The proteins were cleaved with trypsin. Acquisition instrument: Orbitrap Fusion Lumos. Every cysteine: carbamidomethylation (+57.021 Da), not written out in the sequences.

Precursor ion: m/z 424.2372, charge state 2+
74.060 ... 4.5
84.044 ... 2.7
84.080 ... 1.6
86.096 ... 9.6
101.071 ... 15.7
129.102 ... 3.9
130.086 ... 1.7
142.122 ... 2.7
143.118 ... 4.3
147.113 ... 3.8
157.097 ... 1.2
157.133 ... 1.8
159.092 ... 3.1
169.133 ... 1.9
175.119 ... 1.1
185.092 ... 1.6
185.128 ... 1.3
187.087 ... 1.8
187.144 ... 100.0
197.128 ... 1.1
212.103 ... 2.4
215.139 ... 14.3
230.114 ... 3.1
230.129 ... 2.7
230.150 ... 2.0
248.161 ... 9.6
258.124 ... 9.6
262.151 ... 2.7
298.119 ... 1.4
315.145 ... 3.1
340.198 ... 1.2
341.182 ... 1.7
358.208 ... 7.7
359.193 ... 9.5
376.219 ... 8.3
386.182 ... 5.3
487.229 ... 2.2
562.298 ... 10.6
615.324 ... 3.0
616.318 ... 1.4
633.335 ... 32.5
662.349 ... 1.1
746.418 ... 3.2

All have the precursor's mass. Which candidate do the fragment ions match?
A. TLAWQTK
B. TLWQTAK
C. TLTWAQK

Answer: A
The counts of b and y ions that match are 7 for A, 4 for B and 4 for C.

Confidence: 0.99
What each peak is: y1 at 147.11 | y2 at 248.16 | y3 at 376.22 | y4 at 562.30 | y5 at 633.34 | y6 at 746.42 | b2 at 215.14 | y1-18 at 129.10 | y1-17 at 130.09 | y2-18 at 230.15 | y3-18 at 358.21 | y3-17 at 359.19 | y5-18 at 615.32 | b2-18 at 197.13 | a1 at 74.06 | a2 at 187.14 | int. LA-28 at 157.13 | int. LA at 185.13 | int. QT-18 at 212.10 | int. QT at 230.11 | int. AW-28 at 230.13 | int. AW at 258.12 | int. WQ at 315.15 | int. AWQ at 386.18 | int. AWQT at 487.23 | imm. Q-17 at 84.04 | imm. K-17 at 84.08 | imm. L/I at 86.10 | imm. Q at 101.07 | imm. W at 159.09